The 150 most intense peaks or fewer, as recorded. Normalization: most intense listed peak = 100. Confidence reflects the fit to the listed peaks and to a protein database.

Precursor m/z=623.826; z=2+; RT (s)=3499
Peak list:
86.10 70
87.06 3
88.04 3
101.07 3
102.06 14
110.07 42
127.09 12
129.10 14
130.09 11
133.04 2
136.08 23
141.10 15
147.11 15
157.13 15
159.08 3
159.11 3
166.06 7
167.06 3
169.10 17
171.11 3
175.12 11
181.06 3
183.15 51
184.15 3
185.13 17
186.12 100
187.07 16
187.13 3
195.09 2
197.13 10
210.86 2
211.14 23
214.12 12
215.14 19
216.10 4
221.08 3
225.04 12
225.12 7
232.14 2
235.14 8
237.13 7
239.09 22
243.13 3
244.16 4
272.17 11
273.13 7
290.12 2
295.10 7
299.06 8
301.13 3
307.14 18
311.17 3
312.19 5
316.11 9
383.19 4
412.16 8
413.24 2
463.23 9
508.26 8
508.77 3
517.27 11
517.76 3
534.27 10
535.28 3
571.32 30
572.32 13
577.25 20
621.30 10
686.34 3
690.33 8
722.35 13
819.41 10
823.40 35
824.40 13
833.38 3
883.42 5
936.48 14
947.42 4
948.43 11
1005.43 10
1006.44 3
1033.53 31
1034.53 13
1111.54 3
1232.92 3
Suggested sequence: NVPLTTSAGVC[Carbamidomethyl]K (confidence 99%)
PTMs: carbamidomethylation on C11; Theoretical neutral mass: 1245.6387 Da; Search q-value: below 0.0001; Taxon: Glycine max
Assignments:
86.10 Imm-L/I
87.06 a1
129.10 y1-H2O
130.09 y1-NH3
133.04 Imm-C(cam)
147.11 y1
186.12 a2
187.13 a2 13C
214.12 b2
216.10 int(SAG)
290.12 y2-NH3
307.14 y2
311.17 b3
312.19 int(PLT)
413.24 int(PLTT)
463.23 y4
508.26 y10-H2O++
508.77 y10-H2O++ 13C
517.27 y10++
534.27 y5
621.30 y6
722.35 y7
823.40 y8
824.40 y8 13C
936.48 y9
1033.53 y10

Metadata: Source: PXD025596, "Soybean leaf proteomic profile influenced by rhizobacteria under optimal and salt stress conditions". Source organism: Glycine max. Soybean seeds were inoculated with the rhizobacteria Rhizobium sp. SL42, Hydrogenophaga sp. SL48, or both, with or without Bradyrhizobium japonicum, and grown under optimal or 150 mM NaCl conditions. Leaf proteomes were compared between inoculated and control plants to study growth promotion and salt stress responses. Sample details: material: leaf; setting: growth chamber, vermiculite; time: 28 days after planting. The protease here was trypsin. The instrument used was Q Exactive HF.